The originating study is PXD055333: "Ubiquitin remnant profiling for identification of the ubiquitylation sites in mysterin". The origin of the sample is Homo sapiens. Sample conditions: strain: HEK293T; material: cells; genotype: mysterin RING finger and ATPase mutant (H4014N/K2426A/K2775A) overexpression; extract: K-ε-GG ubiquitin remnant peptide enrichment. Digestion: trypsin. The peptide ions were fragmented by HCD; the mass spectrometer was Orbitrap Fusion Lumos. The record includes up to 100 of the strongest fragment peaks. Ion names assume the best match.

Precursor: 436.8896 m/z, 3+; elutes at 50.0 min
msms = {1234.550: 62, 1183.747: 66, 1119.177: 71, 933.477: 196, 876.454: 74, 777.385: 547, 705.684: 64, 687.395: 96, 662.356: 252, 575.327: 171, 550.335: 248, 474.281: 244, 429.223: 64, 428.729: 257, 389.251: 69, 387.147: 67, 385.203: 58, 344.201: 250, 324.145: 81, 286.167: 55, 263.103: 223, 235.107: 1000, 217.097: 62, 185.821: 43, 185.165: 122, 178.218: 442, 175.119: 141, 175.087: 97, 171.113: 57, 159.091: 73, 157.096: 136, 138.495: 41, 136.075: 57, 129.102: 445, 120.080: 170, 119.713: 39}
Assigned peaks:
175.119 → y1 +R
474.281 → y3 +GK[GG]
575.327 → y4 +T
662.356 → y5 +S
777.385 → y6 +D
876.454 → y7 +V
933.477 → y8 +G
263.103 → b2 +DF
235.107 → a2
129.102 → internal GV-CO
157.096 → internal GV
171.113 → internal IG
120.080 → F immonium
Suggested sequence: DFIGVDSTGK[GG]R
Est. probability: 99%
Molecular formula: C55H89N17O20
Bond coverage: 8 of 10
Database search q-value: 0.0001
Protein match: Translation initiation factor eIF2B subunit gamma (EIF2B3, Q9NR50)
Species: Homo sapiens
Measured neutral mass: 1307.647 Da